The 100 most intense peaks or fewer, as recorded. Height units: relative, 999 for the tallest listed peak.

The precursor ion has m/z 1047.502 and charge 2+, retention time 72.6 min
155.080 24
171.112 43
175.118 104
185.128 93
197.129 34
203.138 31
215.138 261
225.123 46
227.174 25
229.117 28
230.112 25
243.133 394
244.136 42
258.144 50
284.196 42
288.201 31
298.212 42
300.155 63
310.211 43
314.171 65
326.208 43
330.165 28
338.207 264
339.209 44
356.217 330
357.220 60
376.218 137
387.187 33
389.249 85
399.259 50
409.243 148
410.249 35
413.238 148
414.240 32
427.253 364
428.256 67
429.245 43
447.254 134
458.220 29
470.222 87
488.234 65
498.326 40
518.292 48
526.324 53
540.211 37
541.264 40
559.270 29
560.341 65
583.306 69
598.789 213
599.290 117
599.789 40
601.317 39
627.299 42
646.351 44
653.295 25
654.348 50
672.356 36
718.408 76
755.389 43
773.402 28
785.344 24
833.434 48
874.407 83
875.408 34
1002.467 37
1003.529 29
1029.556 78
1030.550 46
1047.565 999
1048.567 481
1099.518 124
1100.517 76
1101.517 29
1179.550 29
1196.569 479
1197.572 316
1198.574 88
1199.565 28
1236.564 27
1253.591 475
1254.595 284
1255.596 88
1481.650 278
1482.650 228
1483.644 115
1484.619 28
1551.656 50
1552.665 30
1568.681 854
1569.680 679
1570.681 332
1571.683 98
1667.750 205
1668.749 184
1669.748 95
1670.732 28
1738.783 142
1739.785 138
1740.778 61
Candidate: EIIAVSC(nem)GPPQC(nem)QETIR
Certainty: 99%
Modifications: N-ethylmaleimide on C7 and N-ethylmaleimide on C12 | Elemental formula: C89H144N24O30S2 | Theoretical neutral mass: 2092.9922 Da | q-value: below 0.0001 | From protein: Electron transfer flavoprotein subunit beta (Etfb, Q68FU3) | Position in protein: 60-76 | Species: Rattus norvegicus | Order not shown by the fragments: E1-I2
Ion assignments: 175.118 is y1, 288.201 is y2, 389.249 is y3, 518.292 is y4, 646.351 is y5, 874.407 is y6, 1002.467 is y7, 1099.518 is y8, 1196.569 is y9, 598.789 is y9++, 1253.591 is y10, 627.299 is y10++, 1481.650 is y11, 1568.681 is y12, 1667.750 is y13, 1738.783 is y14, 243.133 is b2, 356.217 is b3, 427.253 is b4, 526.324 is b5, 1179.550 is y9-NH3, 1236.564 is y10-NH3, 1551.656 is y12-NH3, 225.123 is b2-H2O, 338.207 is b3-H2O, 409.243 is b4-H2O, 215.138 is a2, 399.259 is a4, 498.326 is a5, 155.080 is int GP, 171.112 is int AV, 185.128 is int IA, 227.174 is int II, 258.144 is int AVS, 284.196 is int IAV, 298.212 is int IIA, 244.136 is b2 M+1, 339.209 is b3-H2O M+1, 357.220 is b3 M+1, 410.249 is b4-H2O M+1, 428.256 is b4 M+1, 599.290 is y9++ M+1, 599.789 is y9++ M+2, 875.408 is y6 M+1, 1100.517 is y8 M+1, 1101.517 is y8 M+2, 1197.572 is y9 M+1, 1198.574 is y9 M+2, 1254.595 is y10 M+1, 1255.596 is y10 M+2, 1482.650 is y11 M+1, 1483.644 is y11 M+2, 1552.665 is y12-NH3 M+1, 1569.680 is y12 M+1, 1570.681 is y12 M+2, 1571.683 is y12 M+3, 1668.749 is y13 M+1, 1669.748 is y13 M+2, 1739.785 is y14 M+1, 1740.778 is y14 M+2

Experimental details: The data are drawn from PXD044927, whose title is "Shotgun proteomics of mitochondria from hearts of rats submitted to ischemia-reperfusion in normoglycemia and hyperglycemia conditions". The sample was taken from Rattus norvegicus. Experimental condition: material: cardiac mitochondria; treatment: ex vivo ischemia-reperfusion; medium: hyperglycemic Krebs-Henseleit buffer. Enzyme: trypsin. MS used: Q Exactive HF.